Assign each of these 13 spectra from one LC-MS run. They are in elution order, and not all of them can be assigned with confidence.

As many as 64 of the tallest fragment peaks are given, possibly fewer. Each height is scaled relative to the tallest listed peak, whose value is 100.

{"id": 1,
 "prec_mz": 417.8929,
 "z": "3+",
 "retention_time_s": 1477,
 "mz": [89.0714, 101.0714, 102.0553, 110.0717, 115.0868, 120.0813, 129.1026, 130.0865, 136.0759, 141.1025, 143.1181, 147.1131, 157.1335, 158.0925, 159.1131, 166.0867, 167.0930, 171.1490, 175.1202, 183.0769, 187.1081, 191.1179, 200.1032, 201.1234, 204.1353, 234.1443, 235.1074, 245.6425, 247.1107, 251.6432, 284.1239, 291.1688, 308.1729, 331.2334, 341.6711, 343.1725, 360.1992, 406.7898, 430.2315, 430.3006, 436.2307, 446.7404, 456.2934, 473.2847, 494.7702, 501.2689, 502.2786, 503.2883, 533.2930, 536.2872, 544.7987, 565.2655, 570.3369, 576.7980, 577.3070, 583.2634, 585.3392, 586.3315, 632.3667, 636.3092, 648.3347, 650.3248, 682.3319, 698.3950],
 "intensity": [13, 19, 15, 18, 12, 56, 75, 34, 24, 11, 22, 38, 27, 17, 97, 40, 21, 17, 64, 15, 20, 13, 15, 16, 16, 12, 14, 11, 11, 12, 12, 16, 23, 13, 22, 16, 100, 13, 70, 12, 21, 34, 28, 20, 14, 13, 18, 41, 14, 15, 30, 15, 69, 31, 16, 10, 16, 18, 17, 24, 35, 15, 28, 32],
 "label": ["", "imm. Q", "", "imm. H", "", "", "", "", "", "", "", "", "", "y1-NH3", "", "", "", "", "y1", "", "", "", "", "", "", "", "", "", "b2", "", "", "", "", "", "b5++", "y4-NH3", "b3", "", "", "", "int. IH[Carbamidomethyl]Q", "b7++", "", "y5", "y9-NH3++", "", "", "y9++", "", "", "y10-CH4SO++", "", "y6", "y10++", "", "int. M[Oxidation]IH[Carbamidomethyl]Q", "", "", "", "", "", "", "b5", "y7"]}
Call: VM[Oxidation]IH[Carbamidomethyl]QPLGGAR
Confidence: likely, 75%
Other candidates: -
Precursor neutral mass: 1250.657 Da

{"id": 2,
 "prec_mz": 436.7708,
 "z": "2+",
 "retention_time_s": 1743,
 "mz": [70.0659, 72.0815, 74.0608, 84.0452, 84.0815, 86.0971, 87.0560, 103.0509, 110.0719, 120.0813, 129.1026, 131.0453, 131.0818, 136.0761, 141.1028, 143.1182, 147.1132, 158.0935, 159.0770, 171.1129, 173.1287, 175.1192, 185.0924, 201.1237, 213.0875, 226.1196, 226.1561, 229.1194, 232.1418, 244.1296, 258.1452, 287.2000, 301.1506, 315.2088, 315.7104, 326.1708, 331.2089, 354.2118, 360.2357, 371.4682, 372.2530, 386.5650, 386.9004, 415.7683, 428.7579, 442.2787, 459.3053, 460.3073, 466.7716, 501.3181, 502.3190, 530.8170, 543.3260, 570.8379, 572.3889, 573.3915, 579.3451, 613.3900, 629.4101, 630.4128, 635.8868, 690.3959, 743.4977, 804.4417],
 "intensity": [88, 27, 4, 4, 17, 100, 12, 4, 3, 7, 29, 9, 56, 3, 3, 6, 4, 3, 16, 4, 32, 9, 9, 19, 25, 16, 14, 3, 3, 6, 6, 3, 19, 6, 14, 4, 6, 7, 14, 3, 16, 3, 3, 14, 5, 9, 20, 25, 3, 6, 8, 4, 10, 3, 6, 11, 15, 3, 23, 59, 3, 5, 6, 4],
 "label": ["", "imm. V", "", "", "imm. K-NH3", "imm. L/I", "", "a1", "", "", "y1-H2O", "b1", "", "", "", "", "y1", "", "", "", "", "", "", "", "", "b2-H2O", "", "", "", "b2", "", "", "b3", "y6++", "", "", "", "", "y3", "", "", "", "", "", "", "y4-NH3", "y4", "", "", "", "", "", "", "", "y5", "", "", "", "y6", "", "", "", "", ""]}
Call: [Carbamyl]-SLGLVGRK
Confidence: very likely, 90%
Other candidates: -
PTMs: carbamylation on the N-terminus | Molecular formula: C37H69N13O11 | Precursor error: +3.5 ppm | Explained intensity: 35% | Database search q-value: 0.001 | Precursor neutral mass: 871.527 Da | Order not shown by the fragments: G6-R7

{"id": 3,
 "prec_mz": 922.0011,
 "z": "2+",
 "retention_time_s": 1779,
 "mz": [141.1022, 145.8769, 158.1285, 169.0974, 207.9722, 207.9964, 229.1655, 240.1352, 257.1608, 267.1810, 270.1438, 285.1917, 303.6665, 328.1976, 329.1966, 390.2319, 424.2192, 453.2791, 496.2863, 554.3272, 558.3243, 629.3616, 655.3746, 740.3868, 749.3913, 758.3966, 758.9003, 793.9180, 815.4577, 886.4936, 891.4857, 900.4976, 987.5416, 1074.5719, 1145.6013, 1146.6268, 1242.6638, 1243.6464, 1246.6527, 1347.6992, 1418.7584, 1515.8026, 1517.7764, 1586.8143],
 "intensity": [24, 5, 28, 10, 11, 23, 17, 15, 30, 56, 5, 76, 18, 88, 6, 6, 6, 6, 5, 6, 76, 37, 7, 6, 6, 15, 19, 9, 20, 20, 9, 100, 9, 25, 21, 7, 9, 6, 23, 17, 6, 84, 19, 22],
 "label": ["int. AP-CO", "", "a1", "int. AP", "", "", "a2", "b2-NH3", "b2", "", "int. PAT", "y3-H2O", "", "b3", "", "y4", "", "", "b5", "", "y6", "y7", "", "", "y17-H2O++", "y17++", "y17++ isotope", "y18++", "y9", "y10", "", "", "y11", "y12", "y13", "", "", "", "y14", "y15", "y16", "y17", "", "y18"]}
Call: [Carbamidomethyl]-KAAPATTASTASVAPASGVK
Confidence: likely, 70%
Other candidates: -
Precursor neutral mass: 1841.988 Da

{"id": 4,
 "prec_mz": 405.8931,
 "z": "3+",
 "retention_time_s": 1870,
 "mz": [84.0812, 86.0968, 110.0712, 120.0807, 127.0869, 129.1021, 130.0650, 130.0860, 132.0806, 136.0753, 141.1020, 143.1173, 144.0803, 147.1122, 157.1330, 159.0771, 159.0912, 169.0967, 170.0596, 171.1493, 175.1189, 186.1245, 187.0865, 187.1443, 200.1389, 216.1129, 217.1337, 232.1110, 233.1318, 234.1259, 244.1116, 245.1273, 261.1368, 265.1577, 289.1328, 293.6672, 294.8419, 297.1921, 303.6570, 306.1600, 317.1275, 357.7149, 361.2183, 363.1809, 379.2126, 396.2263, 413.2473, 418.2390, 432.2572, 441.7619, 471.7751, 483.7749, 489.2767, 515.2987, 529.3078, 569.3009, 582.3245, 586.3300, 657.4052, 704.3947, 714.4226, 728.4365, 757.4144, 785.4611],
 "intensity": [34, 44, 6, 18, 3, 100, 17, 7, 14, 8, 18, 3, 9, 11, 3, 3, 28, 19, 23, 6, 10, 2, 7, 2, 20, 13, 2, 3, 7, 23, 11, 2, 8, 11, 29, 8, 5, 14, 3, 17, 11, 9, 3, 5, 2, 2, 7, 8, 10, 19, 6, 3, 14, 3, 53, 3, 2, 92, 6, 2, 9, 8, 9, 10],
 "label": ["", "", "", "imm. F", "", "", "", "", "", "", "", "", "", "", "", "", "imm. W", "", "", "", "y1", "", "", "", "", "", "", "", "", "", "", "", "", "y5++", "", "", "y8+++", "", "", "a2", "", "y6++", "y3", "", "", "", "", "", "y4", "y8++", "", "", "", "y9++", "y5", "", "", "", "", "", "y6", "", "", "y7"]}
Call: WFPAK[Carbamidomethyl]PASVR
Confidence: toss-up, 40%
Other candidates: -
Precursor neutral mass: 1214.657 Da

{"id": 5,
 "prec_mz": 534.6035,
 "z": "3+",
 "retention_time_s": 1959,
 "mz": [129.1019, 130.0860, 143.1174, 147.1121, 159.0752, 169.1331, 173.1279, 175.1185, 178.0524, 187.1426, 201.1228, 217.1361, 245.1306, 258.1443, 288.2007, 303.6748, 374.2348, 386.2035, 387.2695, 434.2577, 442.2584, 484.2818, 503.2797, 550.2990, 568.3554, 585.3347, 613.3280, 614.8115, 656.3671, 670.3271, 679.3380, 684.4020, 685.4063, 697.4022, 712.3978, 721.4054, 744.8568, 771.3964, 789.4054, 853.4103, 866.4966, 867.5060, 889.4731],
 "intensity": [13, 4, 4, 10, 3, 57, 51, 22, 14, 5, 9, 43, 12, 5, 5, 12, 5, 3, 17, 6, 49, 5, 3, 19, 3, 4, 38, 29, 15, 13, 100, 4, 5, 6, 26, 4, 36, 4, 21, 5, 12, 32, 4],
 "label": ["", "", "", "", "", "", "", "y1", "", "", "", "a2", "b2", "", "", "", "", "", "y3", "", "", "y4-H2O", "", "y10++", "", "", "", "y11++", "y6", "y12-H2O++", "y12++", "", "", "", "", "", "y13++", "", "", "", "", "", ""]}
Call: LMEET[Formyl]DAKPGDIVR
Confidence: likely, 80%
Other candidates: -
Precursor neutral mass: 1600.789 Da

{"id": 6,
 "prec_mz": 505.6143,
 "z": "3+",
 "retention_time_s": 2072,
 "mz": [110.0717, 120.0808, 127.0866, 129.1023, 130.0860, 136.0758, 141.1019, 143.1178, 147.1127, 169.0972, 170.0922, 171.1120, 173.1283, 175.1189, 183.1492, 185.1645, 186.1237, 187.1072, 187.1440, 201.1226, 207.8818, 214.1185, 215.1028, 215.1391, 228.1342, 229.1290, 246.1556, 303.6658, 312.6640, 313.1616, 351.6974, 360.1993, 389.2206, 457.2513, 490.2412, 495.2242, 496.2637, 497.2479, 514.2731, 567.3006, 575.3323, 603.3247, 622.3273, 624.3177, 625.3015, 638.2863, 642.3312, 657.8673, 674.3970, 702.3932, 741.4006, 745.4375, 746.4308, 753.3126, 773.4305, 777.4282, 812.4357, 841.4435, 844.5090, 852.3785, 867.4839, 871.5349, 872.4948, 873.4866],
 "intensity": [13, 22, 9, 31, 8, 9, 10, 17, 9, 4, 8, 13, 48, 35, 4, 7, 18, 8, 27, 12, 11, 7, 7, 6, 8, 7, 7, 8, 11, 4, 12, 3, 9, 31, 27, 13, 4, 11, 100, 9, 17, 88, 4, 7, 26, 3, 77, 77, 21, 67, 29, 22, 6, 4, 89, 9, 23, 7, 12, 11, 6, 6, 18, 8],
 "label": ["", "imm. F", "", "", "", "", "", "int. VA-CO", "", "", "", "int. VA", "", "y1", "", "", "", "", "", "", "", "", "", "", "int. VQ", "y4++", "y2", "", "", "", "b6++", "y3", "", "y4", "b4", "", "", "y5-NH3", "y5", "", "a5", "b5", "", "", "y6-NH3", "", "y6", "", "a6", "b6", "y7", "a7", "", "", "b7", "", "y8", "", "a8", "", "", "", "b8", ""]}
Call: RDFAIVAVQGPNAR selected as M+1
Confidence: near certain, 99%
Other candidates: -
PTMs: none | Molecular formula: C66H108N22O19 | Explained intensity: 63% | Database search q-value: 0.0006 | Precursor neutral mass: 1513.821 Da (M+1 peak) | Order not shown by the fragments: R1-A4

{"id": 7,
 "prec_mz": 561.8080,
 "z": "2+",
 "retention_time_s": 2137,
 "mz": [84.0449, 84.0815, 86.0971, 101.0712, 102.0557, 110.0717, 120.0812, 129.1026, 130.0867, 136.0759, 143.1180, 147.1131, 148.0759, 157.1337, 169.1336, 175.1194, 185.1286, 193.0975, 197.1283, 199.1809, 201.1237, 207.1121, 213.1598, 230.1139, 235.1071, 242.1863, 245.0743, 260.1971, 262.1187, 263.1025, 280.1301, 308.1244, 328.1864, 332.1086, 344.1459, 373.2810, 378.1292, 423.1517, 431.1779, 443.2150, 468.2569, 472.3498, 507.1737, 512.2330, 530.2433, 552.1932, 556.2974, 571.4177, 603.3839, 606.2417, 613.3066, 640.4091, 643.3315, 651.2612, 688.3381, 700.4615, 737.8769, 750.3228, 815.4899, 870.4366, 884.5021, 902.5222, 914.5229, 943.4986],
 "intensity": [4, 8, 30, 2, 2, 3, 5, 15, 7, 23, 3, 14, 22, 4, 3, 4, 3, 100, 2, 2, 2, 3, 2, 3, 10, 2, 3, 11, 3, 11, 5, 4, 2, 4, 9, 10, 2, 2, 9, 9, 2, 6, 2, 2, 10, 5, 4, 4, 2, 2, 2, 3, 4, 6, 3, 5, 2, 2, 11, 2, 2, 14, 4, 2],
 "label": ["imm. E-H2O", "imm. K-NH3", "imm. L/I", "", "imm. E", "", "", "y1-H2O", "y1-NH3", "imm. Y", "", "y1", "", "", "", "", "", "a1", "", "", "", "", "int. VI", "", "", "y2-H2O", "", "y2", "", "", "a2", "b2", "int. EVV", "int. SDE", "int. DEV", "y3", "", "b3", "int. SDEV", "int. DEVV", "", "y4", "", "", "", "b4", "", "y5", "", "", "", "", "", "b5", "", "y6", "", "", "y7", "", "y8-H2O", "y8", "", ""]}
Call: [Carbamidomethyl]-YSDEVVILK
Confidence: very likely, 85%
Other candidates: -
PTMs: carbamidomethylation on the N-terminus | Molecular formula: C51H83N11O17 | Precursor error: +4.1 ppm | Explained intensity: 70% | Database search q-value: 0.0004 | Precursor neutral mass: 1121.601 Da | Order not shown by the fragments: none

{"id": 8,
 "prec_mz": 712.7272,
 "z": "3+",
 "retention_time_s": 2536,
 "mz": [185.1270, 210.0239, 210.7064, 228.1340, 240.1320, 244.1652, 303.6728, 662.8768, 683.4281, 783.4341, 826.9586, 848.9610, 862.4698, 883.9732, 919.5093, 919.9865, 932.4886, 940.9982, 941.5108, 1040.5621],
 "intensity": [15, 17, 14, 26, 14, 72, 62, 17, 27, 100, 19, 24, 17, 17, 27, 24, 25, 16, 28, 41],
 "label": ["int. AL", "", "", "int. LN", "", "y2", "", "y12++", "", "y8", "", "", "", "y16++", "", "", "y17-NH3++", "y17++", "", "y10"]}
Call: AALNAELEK[Carbamyl]IEKPAGISNPK
Confidence: long shot, 35%
Other candidates: -
Precursor neutral mass: 2135.160 Da

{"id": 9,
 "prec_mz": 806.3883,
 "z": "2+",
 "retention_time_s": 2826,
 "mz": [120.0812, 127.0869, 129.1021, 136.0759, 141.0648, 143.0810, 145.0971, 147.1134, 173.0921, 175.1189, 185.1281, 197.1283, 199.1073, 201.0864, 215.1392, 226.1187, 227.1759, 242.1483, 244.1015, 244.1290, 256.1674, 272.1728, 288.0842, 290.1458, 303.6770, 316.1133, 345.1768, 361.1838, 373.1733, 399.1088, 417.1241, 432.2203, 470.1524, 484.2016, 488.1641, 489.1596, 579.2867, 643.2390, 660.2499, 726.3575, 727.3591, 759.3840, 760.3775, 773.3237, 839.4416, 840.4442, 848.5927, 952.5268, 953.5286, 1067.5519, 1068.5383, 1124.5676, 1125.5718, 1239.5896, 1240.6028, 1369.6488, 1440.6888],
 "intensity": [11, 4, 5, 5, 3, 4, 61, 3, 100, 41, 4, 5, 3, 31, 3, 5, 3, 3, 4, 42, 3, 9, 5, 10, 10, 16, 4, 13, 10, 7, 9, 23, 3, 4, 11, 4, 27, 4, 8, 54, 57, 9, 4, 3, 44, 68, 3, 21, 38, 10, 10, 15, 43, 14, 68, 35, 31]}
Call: not identified
Precursor neutral mass: 1610.762 Da

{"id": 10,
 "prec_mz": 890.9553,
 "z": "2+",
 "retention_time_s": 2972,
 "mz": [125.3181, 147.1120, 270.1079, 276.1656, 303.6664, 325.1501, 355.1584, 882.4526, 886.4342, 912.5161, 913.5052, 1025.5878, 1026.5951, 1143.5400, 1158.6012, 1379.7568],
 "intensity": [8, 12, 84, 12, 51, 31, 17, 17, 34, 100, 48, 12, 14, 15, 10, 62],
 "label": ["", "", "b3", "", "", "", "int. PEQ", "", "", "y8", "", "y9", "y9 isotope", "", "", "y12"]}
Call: GPDMPEQLPIDEVLAR selected as M+1
Confidence: toss-up, 45%
Other candidates: GPDMPEQLPLDEVLAR selected as M+1, toss-up, 45%
These differ only by I and L, which have the same mass.
Precursor neutral mass: 1779.896 Da (M+1 peak)

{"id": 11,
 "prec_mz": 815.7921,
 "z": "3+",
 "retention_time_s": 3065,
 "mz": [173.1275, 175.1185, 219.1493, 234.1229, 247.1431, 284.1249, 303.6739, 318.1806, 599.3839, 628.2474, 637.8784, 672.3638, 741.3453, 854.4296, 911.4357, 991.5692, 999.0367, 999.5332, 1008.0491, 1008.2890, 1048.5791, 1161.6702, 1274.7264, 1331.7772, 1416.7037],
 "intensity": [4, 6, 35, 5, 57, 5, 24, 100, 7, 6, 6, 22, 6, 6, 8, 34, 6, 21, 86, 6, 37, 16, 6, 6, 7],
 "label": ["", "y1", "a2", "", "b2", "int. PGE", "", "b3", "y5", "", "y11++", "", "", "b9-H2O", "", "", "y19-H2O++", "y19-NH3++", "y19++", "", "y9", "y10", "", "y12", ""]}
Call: FVALPGETGELGILPGH[Carbamidomethyl]TPLITR
Confidence: long shot, 35%
Other candidates: -
Precursor neutral mass: 2444.354 Da

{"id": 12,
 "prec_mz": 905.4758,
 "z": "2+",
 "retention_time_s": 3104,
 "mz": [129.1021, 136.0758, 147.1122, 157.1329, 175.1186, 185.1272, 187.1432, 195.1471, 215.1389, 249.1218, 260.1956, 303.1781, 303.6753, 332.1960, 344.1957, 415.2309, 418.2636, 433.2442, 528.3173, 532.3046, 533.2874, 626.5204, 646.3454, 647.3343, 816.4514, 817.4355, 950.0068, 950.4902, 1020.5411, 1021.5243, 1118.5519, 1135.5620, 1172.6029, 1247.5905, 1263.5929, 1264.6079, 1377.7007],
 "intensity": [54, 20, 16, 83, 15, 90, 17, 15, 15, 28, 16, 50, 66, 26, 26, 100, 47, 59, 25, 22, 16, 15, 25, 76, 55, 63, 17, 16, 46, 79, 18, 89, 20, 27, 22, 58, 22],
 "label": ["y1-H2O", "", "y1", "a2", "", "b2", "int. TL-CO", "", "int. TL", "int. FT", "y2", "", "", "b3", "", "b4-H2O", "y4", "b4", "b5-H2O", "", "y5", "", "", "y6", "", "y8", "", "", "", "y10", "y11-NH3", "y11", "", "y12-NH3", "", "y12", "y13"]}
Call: AIFTLENGFGINN[Deamidated]GTLK
Confidence: very likely, 85%
Other candidates: AIFTLEN[Deamidated]GFGINNGTLK, long shot, 5%; AIFTLENGFGIN[Deamidated]NGTLK, long shot, 5%
Localization is not certain.
PTMs: deamidation on N13 | Molecular formula: C82H128N20O26 | Precursor error: +3.4 ppm | Explained intensity: 70% | Precursor neutral mass: 1808.937 Da | Order not shown by the fragments: A1-I2, G8-F9, G10-I11, G14-T15

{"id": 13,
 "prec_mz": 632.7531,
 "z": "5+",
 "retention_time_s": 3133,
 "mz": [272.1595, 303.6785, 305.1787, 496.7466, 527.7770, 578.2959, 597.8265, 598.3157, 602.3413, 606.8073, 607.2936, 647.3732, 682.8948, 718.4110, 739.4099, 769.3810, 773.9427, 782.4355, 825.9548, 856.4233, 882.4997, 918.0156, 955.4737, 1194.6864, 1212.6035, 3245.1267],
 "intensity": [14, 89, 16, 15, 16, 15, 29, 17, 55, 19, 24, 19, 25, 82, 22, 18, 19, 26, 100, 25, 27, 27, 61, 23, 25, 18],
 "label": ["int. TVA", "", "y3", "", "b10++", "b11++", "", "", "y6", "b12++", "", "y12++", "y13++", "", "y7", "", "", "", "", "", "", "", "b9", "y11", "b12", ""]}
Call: VSTERAPVDVTGVALAQVAVDVLKHPTVASK selected as M+2
Confidence: toss-up, 50%
Other candidates: VSTERAPVDVTGVALAQ[Deamidated]VAVDVLKHPTVASK selected as M+1, toss-up, 40%
A deamidated peptide is hard to tell from a heavier isotope of the unmodified one.
Precursor neutral mass: 3158.729 Da (M+2 peak)

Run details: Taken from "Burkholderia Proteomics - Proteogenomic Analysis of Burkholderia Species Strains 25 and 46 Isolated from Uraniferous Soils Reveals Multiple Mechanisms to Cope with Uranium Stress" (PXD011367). Sampled organism(s): Burkholderia sp. H5.7(2011). The sample: strain: SRS-46; genome: SAMN08567954; material: cells; treatment: uranyl nitrate; dose: 1000 µM uranium; time: 1 day; medium: 4 M medium with 0.04% yeast extract. Cleavage enzyme: trypsin. Instrument = Q Exactive.